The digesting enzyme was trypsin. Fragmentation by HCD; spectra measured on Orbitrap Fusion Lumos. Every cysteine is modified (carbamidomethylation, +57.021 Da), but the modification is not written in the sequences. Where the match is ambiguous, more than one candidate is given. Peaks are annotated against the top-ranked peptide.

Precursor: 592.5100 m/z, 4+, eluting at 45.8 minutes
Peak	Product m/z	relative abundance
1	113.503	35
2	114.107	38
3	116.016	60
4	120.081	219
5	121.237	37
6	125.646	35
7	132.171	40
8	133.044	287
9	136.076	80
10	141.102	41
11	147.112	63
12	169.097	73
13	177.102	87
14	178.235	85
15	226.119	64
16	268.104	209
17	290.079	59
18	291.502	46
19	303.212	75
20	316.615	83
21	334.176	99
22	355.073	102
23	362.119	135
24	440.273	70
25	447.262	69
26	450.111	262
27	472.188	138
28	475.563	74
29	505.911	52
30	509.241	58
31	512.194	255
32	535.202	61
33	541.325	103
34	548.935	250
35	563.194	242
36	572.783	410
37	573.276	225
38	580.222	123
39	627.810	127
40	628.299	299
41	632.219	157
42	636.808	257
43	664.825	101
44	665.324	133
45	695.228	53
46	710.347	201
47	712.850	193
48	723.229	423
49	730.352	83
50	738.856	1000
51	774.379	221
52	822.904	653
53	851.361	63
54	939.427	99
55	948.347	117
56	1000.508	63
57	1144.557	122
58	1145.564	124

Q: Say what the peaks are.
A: 147.112 = y1 +K, 303.212 = y2 +R, 440.273 = y3 +H, 541.325 = y4 +T, 1000.508 = y8, 334.176 = y8^3, 1144.557 = y10 +GS, 572.783 = y10^2, 636.808 = y11^2 +Q, 710.347 = y12^2 +F, 738.856 = y13^2 +G, 774.379 = y14^2 +A, 822.904 = y15^2 +P, 548.935 = y15^3, 290.079 = b2 +CE, 450.111 = b3 +C, 563.194 = b4 +I, 723.229 = b5 +C, 948.347 = b8 +PAG, 627.810 = y11-H2O^2, 628.299 = y11-NH3^2, 730.352 = y13-NH3^2, 133.044 = a1, 535.202 = a4, 141.102 = int PA-CO, 169.097 = int PA, 226.119 = int PAG, 120.081 = immonium F, 1145.564 = y10 13C

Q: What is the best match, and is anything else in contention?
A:
- CECICPAGFQGSACEVTHRK, high, 99%